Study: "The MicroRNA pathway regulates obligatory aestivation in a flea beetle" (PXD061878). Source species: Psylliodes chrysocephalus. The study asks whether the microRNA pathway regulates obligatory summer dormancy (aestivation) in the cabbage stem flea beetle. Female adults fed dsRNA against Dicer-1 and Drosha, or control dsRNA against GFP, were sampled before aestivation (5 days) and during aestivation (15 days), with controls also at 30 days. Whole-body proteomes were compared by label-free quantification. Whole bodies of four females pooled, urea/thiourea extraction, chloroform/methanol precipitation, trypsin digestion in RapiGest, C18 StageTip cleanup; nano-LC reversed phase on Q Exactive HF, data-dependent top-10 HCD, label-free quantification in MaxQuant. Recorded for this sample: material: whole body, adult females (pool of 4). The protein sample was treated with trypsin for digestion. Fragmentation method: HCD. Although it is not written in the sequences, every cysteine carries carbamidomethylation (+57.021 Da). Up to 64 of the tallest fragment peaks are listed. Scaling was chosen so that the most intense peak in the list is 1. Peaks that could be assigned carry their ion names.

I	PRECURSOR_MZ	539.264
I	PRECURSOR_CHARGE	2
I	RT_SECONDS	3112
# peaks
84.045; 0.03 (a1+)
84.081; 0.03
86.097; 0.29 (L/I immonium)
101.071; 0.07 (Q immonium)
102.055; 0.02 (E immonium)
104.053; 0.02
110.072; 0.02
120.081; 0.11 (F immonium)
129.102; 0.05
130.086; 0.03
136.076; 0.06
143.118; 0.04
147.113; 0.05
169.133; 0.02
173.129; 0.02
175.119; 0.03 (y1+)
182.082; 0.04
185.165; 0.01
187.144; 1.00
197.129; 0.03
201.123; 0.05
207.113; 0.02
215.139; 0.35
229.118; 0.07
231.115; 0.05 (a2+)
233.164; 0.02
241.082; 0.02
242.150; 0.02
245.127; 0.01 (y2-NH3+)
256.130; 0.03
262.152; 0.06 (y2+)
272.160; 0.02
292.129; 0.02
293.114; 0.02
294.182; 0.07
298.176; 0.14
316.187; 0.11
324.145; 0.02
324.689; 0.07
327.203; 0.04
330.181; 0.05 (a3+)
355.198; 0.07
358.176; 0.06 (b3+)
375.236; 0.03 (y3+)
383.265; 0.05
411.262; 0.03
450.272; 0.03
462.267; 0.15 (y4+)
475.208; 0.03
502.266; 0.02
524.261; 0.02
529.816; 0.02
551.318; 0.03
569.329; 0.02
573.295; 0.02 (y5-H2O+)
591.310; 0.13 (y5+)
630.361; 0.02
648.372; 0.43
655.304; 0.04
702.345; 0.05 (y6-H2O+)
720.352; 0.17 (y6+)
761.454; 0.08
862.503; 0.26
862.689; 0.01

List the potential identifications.
(-17.03)-QFVEESLSR (very high, 99%)
Probably mixed in: TLTLPTGVFK, charge 2, m/z 538.82; its peaks: y1+ 147.113, b2+ 215.139, y2+ 294.182, b3+ 316.187, y4+ 450.272, y5+ 551.318, y6+ 648.372, y7+ 761.454, y8+ 862.503